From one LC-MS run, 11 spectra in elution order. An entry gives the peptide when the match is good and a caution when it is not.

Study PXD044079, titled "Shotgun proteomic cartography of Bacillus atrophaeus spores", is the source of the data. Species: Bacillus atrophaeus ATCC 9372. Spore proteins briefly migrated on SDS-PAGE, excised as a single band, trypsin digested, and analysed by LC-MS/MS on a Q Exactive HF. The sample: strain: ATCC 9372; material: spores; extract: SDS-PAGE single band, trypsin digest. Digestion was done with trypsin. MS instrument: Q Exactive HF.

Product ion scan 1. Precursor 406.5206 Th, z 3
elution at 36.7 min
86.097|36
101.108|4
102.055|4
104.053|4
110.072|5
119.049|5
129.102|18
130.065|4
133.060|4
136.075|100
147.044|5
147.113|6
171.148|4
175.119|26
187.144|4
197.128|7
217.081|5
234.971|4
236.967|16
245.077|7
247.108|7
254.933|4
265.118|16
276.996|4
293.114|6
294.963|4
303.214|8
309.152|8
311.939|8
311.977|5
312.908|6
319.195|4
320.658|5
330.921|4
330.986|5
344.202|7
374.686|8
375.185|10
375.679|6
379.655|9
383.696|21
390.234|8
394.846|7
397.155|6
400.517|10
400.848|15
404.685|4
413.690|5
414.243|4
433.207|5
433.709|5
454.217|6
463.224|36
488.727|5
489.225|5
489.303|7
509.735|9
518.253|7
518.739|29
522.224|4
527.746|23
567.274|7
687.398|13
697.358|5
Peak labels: y1 (175.12); y2 (303.21); y5^2 (320.66); y7^2 (413.69); y8^2 (463.22); y8^3 (309.15); y9^2 (527.75); b2 (293.11); b9^2 (522.22); y7-H2O^2 (404.69); y8-H2O^2 (454.22); y9-H2O^2 (518.74); a2 (265.12); prec-H2O^3 (400.52); prec-NH3^3 (400.85); immonium L/I (86.10); immonium K (101.11); immonium E (102.06); immonium Y (136.08)
Top candidate: YEVGEGIEKR with a calcium ion in place of two protons (+37.947 Da); the site is not settled (prob. 90%)

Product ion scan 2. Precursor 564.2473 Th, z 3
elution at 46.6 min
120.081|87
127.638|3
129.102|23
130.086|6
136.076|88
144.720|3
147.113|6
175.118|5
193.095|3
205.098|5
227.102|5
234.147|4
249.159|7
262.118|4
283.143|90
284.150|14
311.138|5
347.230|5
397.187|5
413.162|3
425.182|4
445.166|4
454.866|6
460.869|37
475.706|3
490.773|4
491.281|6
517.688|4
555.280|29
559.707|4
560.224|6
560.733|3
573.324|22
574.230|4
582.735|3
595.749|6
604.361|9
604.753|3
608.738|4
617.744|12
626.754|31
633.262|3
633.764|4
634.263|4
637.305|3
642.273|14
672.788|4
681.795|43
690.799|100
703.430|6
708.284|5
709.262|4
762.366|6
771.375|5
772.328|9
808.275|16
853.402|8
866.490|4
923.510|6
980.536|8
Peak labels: y1 (147.11); y2 (234.15); y3 (347.23); y5 (573.32); y11^2 (642.27); y12^2 (690.80); y12^3 (460.87); y13^2 (772.33); b2 (311.14); b9^2 (559.71); y1-H2O (129.10); y1-NH3 (130.09); y10-H2O^2 (604.75); y11-H2O^2 (633.26); y11-NH3^2 (633.76); y12-H2O^2 (681.80); a2 (283.14); int(PE) (227.10); immonium F (120.08); immonium Y (136.08); y11-NH3^2 13C (634.26)
Top candidate: FYPGEEKNDPELSK with a calcium ion in place of two protons (+37.947 Da); the site is not settled (prob. 90%)

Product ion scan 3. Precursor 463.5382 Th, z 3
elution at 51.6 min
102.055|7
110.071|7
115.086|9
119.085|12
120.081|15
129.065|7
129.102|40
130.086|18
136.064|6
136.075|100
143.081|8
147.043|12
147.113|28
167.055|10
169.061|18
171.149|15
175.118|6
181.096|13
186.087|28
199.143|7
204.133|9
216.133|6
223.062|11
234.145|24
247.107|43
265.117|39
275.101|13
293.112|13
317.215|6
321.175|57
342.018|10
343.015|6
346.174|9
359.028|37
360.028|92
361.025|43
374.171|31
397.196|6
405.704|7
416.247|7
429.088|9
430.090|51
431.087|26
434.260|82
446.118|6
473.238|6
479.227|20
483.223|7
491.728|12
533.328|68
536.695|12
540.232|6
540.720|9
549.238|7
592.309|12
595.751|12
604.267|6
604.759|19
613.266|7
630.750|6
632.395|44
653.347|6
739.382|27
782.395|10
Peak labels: y1 (147.11); y3 (317.22); y7^2 (405.70); y9^2 (491.73); y10^2 (549.24); y11^2 (613.27); y1-H2O (129.10); y1-NH3 (130.09); y7-NH3^2 (397.20); y9-NH3^2 (483.22); y10-H2O^2 (540.23); y10-NH3^2 (540.72); y11-H2O^2 (604.27); y11-NH3^2 (604.76); b2-NH3 (275.10); immonium Y (136.08)
Top candidate: YQDGDQVVEVAK and a calcium ion in place of two protons (+37.947 Da), position not fixed by the fragments (prob. 70%)

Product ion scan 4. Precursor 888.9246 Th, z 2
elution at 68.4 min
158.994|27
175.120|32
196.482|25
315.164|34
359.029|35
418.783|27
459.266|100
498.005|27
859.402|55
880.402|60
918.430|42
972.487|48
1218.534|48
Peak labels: y1 (175.12); y4 (459.27); y8 (859.40); y9 (972.49); y11 (1218.53); b3 (315.16); b8 (918.43); prec-NH3^2 (880.40)
Top candidate: KGEMIDMINNGN[+0.9840]GQVR (prob. 85%)

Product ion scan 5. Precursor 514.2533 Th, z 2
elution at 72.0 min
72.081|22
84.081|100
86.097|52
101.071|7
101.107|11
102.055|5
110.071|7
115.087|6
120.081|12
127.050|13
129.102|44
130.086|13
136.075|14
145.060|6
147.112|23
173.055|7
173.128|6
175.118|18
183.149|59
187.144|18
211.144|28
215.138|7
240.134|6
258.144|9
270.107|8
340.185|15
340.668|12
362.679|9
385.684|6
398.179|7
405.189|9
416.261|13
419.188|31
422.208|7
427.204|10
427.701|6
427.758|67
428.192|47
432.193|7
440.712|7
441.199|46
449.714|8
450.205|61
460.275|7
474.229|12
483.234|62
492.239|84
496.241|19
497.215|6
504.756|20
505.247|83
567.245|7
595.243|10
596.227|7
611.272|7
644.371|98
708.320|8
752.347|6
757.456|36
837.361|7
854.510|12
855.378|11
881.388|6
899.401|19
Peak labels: y1 (147.11); y4 (460.28); b2 (215.14); b7 (752.35); b8 (881.39); y1-H2O (129.10); y1-NH3 (130.09); y2-H2O (258.14); y5-H2O (595.24); y5-NH3 (596.23); y6-H2O (708.32); y7-H2O^2 (398.18); a2 (187.14); prec-H2O^2 (505.25); immonium K-NH3 (84.08); immonium L/I (86.10); immonium K (101.11); immonium E (102.06)
Top candidate: TLSIDAIEK with a calcium ion in place of two protons (+37.947 Da); the site is not settled (prob. 55%)

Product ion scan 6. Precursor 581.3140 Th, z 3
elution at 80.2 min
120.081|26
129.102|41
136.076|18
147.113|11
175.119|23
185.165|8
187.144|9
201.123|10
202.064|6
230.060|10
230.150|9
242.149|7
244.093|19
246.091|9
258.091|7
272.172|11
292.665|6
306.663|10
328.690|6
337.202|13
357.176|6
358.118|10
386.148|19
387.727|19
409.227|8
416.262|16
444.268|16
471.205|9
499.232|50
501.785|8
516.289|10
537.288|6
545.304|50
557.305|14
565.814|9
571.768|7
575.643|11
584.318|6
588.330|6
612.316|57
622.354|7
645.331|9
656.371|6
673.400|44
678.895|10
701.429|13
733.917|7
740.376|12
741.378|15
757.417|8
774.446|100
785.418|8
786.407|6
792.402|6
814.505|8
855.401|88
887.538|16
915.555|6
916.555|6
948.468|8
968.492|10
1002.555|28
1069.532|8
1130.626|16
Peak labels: no assignments
Top candidate: no confident match

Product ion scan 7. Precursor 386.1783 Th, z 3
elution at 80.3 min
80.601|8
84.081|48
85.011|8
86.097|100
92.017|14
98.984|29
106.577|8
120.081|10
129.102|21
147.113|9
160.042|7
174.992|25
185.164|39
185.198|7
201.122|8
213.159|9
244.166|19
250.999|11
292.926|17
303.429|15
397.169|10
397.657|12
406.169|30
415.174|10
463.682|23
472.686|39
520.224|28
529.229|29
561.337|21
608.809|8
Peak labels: y1 (147.11); y7^2 (415.17); y8^2 (472.69); y9^2 (529.23); b2 (213.16); y1-H2O (129.10); y7-H2O^2 (406.17); y8-H2O^2 (463.68); y9-H2O^2 (520.22); a2 (185.16); immonium K-NH3 (84.08); immonium L/I (86.10)
Top candidate: VIDEIEAAMK plus a calcium ion in place of two protons (+37.947 Da), site not determined (prob. 30%)

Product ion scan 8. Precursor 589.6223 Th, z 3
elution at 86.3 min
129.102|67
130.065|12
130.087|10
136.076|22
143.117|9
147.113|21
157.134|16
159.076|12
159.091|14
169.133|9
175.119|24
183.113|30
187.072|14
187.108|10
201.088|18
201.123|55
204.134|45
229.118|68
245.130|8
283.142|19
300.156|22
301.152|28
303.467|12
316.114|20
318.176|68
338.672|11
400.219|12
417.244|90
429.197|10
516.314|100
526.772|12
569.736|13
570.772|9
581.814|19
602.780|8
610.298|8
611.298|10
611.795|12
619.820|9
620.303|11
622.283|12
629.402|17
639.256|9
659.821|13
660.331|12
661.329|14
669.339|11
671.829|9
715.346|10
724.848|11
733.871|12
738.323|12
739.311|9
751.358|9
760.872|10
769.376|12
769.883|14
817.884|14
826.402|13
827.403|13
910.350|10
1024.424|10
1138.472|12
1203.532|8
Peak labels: no assignments
Top candidate: no reliable match

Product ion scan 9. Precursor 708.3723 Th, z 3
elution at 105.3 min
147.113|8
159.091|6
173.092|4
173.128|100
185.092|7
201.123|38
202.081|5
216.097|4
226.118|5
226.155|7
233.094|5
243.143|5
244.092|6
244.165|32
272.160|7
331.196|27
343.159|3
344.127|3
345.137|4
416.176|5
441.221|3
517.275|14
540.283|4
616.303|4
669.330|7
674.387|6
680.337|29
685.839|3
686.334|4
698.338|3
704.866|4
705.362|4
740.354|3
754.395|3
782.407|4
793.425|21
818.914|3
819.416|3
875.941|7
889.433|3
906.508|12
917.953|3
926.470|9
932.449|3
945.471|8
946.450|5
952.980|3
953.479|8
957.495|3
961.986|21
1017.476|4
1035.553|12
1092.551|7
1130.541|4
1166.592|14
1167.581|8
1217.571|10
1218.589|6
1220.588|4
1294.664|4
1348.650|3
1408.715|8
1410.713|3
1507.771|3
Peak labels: y1 (147.11); y2 (244.17); y3 (331.20); y4 (517.28); y5 (680.34); y6 (793.43); y7 (906.51); y8 (1035.55); y9 (1166.59); y10 (1294.66); y11 (1408.72); y11^2 (704.87); y12 (1507.77); y12^2 (754.40); y13^2 (818.91); y14^2 (875.94); y15^2 (926.47); y16^2 (961.99); b2 (201.12); b3 (272.16); b6 (616.30); b9 (957.50); b11 (1217.57); y2-H2O (226.16); y15-NH3^2 (917.95); y16-H2O^2 (952.98); y16-NH3^2 (953.48); b7-NH3 (698.34); a2 (173.13); int(AT) (173.09); int(SP) (185.09); int(TN) (216.10); int(NK) (243.14); int(NE) (244.09); int(NEV) (343.16); int(TNE) (345.14); int(ATNE) (416.18); immonium W (159.09); y11^2 13C (705.36); y13^2 13C (819.42)
Top candidate: SLATNEVNKMEILYWSPK (prob. 90%)

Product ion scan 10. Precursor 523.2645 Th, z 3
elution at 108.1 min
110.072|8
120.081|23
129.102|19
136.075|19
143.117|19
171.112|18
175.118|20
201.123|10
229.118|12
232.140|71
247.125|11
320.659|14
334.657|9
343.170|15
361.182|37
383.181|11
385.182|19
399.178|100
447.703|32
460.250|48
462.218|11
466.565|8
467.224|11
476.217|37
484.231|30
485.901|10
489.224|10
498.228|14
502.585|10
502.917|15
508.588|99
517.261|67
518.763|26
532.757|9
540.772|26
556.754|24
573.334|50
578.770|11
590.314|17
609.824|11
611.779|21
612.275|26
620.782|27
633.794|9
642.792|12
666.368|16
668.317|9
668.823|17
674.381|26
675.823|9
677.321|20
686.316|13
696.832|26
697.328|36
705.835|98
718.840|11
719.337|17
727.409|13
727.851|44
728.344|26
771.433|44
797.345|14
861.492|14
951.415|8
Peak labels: y1 (175.12); y2 (232.14); y3 (361.18); y4 (460.25); y5 (573.33); y6 (674.38); y7 (771.43); y10^2 (578.77); y11^2 (642.79); y12^3 (466.57); y13^2 (727.85); b2 (171.11); b7 (797.35); y3-H2O (343.17); y11-H2O^2 (633.79); y13-H2O^2 (718.84); y13-NH3^2 (719.34); a2 (143.12); prec-H2O^3 (517.26); immonium F (120.08)
Top candidate: LGIQAFEPTLVEGR with a calcium ion in place of two protons (+37.947 Da); the site is not settled (prob. 90%)

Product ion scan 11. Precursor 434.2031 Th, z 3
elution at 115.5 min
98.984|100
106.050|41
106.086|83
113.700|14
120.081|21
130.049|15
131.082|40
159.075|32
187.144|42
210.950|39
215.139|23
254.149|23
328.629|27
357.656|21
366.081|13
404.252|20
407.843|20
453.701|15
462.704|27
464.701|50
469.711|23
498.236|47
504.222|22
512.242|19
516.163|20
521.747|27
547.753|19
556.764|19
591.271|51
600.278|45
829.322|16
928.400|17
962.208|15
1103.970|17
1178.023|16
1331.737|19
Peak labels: y1 (106.05); y5 (516.16); y8 (829.32); y9 (928.40); b2 (159.08); a2 (131.08)
Top candidate: TGTIVDVVDSVAS plus a calcium ion in place of two protons (+37.947 Da), site not determined (prob. 40%)